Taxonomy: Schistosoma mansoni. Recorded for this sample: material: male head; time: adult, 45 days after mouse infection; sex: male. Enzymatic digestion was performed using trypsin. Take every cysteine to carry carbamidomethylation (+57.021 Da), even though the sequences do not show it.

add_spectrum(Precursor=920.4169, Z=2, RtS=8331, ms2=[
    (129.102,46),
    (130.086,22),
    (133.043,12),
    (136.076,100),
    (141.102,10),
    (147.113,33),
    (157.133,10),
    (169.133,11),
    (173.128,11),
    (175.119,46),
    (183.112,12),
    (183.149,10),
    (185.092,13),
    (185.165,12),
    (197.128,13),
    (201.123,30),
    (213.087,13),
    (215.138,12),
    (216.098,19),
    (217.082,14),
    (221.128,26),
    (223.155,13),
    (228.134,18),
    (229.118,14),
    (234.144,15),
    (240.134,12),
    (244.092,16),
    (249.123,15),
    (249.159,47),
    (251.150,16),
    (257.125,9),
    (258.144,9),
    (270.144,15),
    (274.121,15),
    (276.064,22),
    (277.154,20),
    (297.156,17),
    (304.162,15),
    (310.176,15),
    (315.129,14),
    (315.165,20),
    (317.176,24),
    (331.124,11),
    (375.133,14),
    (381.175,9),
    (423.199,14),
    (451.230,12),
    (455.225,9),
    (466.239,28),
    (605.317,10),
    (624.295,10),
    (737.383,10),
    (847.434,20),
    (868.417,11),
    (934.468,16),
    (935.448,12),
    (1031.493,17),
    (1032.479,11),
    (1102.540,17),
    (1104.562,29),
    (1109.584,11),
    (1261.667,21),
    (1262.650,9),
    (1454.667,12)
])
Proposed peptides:
- YLSENMAYMLNEAYK (very high)
PTMs: none | Calculated monoisotopic mass: 1838.8219 Da | Matched intensity: 34% | Cleavages seen: 8 of 14 | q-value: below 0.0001 | Observed mass: 1838.819 Da | Residues the ladder does not order: Y1-L2, S3-M6, N11-A13
Peak identities: 136.08 imm(Y), 249.16 a2, 129.10 y1-H2O, 147.11 y1, 130.09 y1-NH3, 277.15 b2, 1102.54 y9, 1031.49 y8, 310.18 y2, 315.13 internal-NEA, 375.13 internal-ENM, 868.42 y7, 331.12 internal-SEN, 737.38 y6, 624.30 y5